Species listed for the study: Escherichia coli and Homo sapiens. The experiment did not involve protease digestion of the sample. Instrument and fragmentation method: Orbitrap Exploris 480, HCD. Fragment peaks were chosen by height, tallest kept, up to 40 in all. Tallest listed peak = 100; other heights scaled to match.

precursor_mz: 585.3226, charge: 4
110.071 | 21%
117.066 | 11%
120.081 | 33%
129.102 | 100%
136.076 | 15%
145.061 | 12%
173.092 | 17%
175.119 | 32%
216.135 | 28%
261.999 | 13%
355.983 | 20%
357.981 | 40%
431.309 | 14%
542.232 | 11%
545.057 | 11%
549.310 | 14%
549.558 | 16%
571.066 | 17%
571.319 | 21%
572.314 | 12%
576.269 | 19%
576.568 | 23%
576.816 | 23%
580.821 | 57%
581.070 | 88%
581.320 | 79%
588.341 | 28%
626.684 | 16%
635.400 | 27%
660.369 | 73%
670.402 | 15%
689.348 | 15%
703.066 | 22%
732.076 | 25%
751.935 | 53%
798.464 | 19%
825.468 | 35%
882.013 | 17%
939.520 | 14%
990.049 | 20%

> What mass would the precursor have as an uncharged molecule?
The m/z less the proton mass (1.00728), all multiplied by 4, is 2337.261 Da.

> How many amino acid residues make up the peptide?
Length: 19 residues.

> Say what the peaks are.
[(175.119, "y1 +R"), (431.309, "y3 +KK"), (635.400, "y5 +GF"), (798.464, "y6 +Y"), (670.402, "y10++"), (751.935, "y11++ +Y"), (825.468, "y12++ +F"), (882.013, "y13++ +L"), (588.341, "y13+++"), (939.520, "y14++ +D"), (626.684, "y14+++"), (990.049, "y15++ +T"), (660.369, "y15+++"), (703.066, "y16+++ +K"), (732.076, "y17+++ +S"), (549.310, "y17++++"), (571.066, "y18++++ +S"), (145.061, "b2 +GS"), (576.269, "b6"), (689.348, "b7 +L"), (117.066, "a2"), (580.821, "precursor-H2O++++"), (581.070, "precursor-NH3++++"), (216.135, "int SK"), (120.081, "imm(F)"), (136.076, "imm(Y)"), (549.558, "y17++++ 13C"), (571.319, "y18++++ 13C"), (581.320, "precursor-NH3++++ 13C")]

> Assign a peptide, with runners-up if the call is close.
GSSKTDLFYERKKYGFKKR
Certainty: confident